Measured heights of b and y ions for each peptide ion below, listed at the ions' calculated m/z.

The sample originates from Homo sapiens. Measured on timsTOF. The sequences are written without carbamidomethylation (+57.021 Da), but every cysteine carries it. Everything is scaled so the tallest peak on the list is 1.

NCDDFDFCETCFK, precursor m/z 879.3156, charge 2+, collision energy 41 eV
(454.212 0.532) = y3, (505.135 0.583) = b4
(555.260 1.000) = y4, (684.302 0.335) = y5
(767.230 0.304) = b6, (844.333 0.411) = y6
(991.401 0.361) = y7, (1106.428 0.557) = y8
(1483.550 0.449) = y11

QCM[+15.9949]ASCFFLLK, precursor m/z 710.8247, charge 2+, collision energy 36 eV
(260.197 0.527) = y2, (373.281 0.482) = y3
(520.349 0.857) = y4, (754.232 0.500) = b6
(901.300 1.000) = b7, (1048.369 0.232) = b8
(1161.453 0.080) = b9

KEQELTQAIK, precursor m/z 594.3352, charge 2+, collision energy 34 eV
(258.145 0.298) = b2, (260.197 0.076) = y2
(331.234 0.389) = y3, (386.203 0.336) = b3
(459.293 0.389) = y4, (515.246 0.603) = b4
(560.340 1.000) = y5, (628.330 0.458) = b5
(673.424 0.382) = y6, (729.378 0.687) = b6
(802.467 0.550) = y7, (857.436 0.588) = b7
(928.473 0.504) = b8, (930.525 0.427) = y8
(1041.557 0.328) = b9, (1059.568 0.260) = y9

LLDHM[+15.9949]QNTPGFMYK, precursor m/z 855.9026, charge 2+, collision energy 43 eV
(441.217 0.690) = y3, (479.261 0.964) = b4
(742.359 1.000) = y6, (754.355 0.810) = b6
(969.446 0.869) = b8, (1270.589 0.369) = b11

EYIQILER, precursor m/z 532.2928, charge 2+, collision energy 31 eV
(293.113 0.227) = b2, (304.162 0.205) = y2
(406.197 0.419) = b3, (417.246 0.463) = y3
(530.330 1.000) = y4, (658.388 0.899) = y5
(771.472 0.664) = y6, (934.536 0.314) = y7

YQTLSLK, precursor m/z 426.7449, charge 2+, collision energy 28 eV
(260.197 0.424) = y2, (292.129 0.581) = b2
(347.229 0.342) = y3, (460.313 0.234) = y4
(561.361 1.000) = y5, (593.293 0.390) = b5
(689.419 0.512) = y6

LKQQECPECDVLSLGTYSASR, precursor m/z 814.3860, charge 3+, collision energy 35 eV
(370.245 0.189) = b3, (371.180 0.742) = y7^2
(527.780 0.547) = y10^2, (583.283 0.358) = y5
(627.346 0.069) = b5, (644.768 0.742) = b10^2
(684.331 0.346) = y6, (694.303 0.428) = b11^2
(741.353 1.000) = y7, (750.845 0.459) = b12^2
(787.377 0.340) = b6, (794.361 0.560) = b13^2
(850.903 0.214) = b14^2, (854.437 0.705) = y8
(907.906 0.453) = y16^2, (941.469 0.371) = y9
(1054.553 0.251) = y10, (1100.486 0.377) = y19^2
(1288.530 0.528) = b10, (1387.598 0.308) = b11
(1500.682 0.314) = b12